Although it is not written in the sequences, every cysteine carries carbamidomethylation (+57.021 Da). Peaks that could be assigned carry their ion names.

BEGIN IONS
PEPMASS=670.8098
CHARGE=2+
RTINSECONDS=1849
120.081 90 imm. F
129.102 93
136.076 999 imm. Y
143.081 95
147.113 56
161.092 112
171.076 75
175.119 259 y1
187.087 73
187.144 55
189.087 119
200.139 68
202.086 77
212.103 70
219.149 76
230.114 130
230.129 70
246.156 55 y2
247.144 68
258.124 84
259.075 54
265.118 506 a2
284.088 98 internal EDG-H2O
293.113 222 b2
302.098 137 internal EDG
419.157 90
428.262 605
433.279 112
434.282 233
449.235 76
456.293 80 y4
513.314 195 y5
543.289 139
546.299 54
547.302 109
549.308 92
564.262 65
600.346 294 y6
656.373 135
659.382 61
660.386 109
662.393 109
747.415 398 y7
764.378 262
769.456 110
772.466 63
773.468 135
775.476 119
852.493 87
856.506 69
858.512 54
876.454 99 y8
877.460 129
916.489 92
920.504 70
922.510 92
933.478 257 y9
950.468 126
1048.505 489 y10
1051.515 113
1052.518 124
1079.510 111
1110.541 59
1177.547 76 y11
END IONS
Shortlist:
1. YEDGEFSGPIAR - 99%
Mods: none
Molecular formula: C59H85N15O21
Cleavages seen: 10 of 11
Residues the ladder does not order: P9-I10

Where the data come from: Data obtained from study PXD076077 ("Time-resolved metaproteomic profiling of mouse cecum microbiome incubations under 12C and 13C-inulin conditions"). Protein cleavage by trypsin. MS instrument: Orbitrap Fusion | fragmentation: HCD.